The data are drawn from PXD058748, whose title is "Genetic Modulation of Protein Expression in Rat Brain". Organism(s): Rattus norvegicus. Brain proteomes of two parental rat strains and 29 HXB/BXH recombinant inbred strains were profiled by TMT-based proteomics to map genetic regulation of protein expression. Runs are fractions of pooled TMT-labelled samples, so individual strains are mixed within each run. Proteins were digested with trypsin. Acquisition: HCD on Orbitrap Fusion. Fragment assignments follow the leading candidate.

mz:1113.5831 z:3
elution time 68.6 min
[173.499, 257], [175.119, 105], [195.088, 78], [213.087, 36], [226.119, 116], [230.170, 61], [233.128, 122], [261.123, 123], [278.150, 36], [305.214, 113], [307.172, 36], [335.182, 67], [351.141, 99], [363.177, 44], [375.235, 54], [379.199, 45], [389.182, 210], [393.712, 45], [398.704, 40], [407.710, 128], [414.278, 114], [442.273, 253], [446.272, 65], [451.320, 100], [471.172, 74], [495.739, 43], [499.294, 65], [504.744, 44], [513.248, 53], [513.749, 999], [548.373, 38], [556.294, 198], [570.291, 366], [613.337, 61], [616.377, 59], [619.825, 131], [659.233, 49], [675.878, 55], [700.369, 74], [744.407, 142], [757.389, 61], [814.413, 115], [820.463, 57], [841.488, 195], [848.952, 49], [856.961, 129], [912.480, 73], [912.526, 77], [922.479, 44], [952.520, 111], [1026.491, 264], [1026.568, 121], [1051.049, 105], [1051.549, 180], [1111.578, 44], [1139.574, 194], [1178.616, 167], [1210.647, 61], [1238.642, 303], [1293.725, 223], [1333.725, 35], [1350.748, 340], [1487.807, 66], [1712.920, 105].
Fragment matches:
* 175.119 = y1 +R
* 375.235 = y3 +SL
* 446.272 = y4 +A
* 616.377 = y6 +GL
* 841.488 = y8 +PQ
* 912.526 = y9 +A
* 1026.568 = y10 +N
* 1293.725 = y13 +PGL
* 1350.748 = y14 +G
* 675.878 = y14(2+)
* 1487.807 = y15 +H
* 744.407 = y15(2+)
* 1712.920 = y17 +PQ
* 856.961 = y17(2+)
* 1051.049 = y20(2+) +PYQ
* 442.273 = b1 +(tmtpro)-H
* 499.294 = b2 +G
* 613.337 = b4 +GG
* 307.172 = b4(2+)
* 700.369 = b5 +S
* 757.389 = b6 +G
* 379.199 = b6(2+)
* 814.413 = b7 +G
* 407.710 = b7(2+)
* 1026.491 = b9 +PD
* 513.749 = b9(2+)
* 1139.574 = b10 +L
* 570.291 = b10(2+)
* 1238.642 = b11 +V
* 619.825 = b11(2+)
* 1333.725 = y14-17
* 912.480 = y18-17(2+)
* 398.704 = b7-18(2+)
* 504.744 = b9-18(2+)
* 414.278 = a1
* 1111.578 = a10
* 1210.647 = a11
* 195.088 = int HG
* 213.087 = int PD
* 226.119 = int QP
* 233.128 = int PY-28
* 261.123 = int PY
* 363.177 = int PQH
* 389.182 = int PYQ
* 305.214 = whole tag
* 1051.549 = y20(2+) isotope
Call: (tmtpro)-HGGGSGGPDLVPYQPQHGPGLNAPQGLASLR
Chance of being right: 0.99
Mods: a TMTpro tag on the N-terminus | Precursor error: +1.0 ppm | Explained intensity: 80% | Cleavages seen: 20 of 30 | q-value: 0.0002 | From protein: Protein bassoon (Bsn, O88778) | Residues: 2108-2138 | Taxon: Rattus norvegicus | Measured neutral mass: 3337.727 Da